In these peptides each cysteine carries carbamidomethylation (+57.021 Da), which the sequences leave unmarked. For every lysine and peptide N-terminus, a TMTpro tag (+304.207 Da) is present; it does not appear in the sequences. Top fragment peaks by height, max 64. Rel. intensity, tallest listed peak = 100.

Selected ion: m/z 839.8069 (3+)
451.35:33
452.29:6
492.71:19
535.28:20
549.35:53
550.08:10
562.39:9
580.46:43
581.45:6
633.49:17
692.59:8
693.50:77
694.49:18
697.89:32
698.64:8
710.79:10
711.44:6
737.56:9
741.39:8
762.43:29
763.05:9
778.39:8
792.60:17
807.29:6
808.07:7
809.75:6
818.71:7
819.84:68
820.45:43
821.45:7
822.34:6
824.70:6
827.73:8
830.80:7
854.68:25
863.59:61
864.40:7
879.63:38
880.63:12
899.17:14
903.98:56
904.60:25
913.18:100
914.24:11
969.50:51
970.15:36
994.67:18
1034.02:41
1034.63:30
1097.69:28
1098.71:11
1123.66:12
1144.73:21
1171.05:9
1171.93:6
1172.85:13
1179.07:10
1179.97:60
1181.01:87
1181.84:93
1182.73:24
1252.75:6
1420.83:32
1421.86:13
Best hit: KCSLPAEEDSVLEK (prob. 99%)
Calculated monoisotopic mass: 2516.3978 Da
Precursor mass error: +0.4 ppm
Matched intensity: 56%
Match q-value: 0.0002
Source protein: Microtubule-associated protein 4 (MAP4, P27816)
Taxon: Homo sapiens
Order not shown by the fragments: C2-S3, P5-A6
Annotation:
y1 451.35
y1 M+1 452.29
b3(2+) 492.71
b4(2+) 549.35
y7(2+) or y2-H2O 562.39
y2 580.46
y2 M+1 581.45
b6(2+) 633.49
y3 693.50
y3 M+1 694.49
b7(2+) 697.89
y10(2+) 710.79
b1 737.56
b8(2+) 762.43
y4 792.60
b9(2+) 819.84
b10-H2O(2+) 854.68
b10(2+) 863.59
y5 879.63
b11(2+) 913.18
b12(2+) 969.50
y6 994.67
b13(2+) 1034.02
b4 1097.69
b4 M+1 1098.71
y7 1123.66
y8 1252.75
y10 1420.83
y10 M+1 1421.86

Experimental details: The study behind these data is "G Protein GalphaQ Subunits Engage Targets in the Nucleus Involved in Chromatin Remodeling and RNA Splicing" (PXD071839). Derived from Homo sapiens. Conditions of this sample: strain: HEK293A; material: cells; extract: streptavidin pulldown of biotinylated proteins; multiplexed conditions: Galphaq(Q209L)-TurboID, Galphaq(wild type)-TurboID, TurboID-CaaX control. The protease here was trypsin. Run on Orbitrap Fusion, fragmented with CID. MS2 resolution: low (0.5 m/z tolerance).